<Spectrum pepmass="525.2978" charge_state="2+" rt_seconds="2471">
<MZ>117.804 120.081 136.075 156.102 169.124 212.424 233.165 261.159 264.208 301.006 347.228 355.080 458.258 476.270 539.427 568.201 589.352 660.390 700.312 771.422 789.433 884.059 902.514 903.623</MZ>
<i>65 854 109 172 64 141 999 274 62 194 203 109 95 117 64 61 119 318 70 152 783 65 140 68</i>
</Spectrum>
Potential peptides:
#1 FLEAIEK(lac)K	medium, 75%
#2 FLEAIEKK(lac)	very low, 15%
Too few site-determining ions to place the modification firmly.
Fragment assignments (top candidate): 347.228: y2, 476.270: y3, 589.352: y4, 660.390: y5, 789.433: y6, 902.514: y7, 261.159: b2, 458.258: y3-18, 771.422: y6-18, 233.165: a2, 120.081: immonium F

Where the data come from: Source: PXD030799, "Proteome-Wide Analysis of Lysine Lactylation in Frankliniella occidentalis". Sample organism: Frankliniella sp. BIOUG14947-G11. Sample conditions: material: whole insect; extract: anti-lactyllysine immunoaffinity enrichment. Protease for the digest: trypsin. Mass spectrometer: Q Exactive HF. Fragmentation method: HCD.